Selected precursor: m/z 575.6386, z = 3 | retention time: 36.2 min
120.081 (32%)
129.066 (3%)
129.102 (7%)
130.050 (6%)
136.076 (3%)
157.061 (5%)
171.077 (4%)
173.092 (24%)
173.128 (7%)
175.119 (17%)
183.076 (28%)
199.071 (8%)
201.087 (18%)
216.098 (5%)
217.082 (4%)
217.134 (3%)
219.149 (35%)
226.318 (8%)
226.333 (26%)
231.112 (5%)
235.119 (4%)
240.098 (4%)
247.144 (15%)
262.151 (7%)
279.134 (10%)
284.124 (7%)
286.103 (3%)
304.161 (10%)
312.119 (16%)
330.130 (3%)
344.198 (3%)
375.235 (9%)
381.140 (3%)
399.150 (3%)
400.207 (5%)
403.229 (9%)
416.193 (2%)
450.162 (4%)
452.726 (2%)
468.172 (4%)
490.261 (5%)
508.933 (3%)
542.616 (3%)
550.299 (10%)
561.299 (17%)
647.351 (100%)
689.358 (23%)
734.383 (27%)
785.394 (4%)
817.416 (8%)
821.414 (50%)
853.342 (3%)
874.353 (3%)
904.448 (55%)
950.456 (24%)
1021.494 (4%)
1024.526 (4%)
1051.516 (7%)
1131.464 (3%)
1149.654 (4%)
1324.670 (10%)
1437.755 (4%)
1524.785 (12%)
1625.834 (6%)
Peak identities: y(1) (175.119); y(10) (1324.670); y(11) (1437.755); y(12) (1524.785); y(12)^3 (508.933); y(13) (1625.834); y(13)^3 (542.616); b(9) (1024.526); y(6)-NH3 (821.414); a(2) (173.128)
Peptide: VTSLGKDWHRPC(+57.02)LR, highly likely, 90%
Modifications: carbamidomethylation on C12 | Elemental formula: C75H121N25O20S | Error: -0.0 ppm | Share of listed intensity explained: 15% | Bonds covered: 6 of 13 | Observed mass: 1723.894 Da | Residues whose order the peaks leave open: G5-H9, R10-L13
Likely interfering peptide: VFSQQADLSR/2 at m/z 575.80, with b(2) (247.144); y(2) (262.151); y(3) (375.235); y(4) (490.261); y(5) (561.299); y(6) (689.358); y(7) (817.416); y(8) (904.448); y(9) (1051.516)

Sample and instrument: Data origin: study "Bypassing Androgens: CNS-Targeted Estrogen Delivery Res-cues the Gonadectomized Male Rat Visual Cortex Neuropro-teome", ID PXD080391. Sample source (organism): Rattus norvegicus. Recorded for this sample: strain: Brown Norway; material: visual cortex. Proteolysis was carried out with trypsin. Tandem mass spectra were obtained on Orbitrap Exploris 480.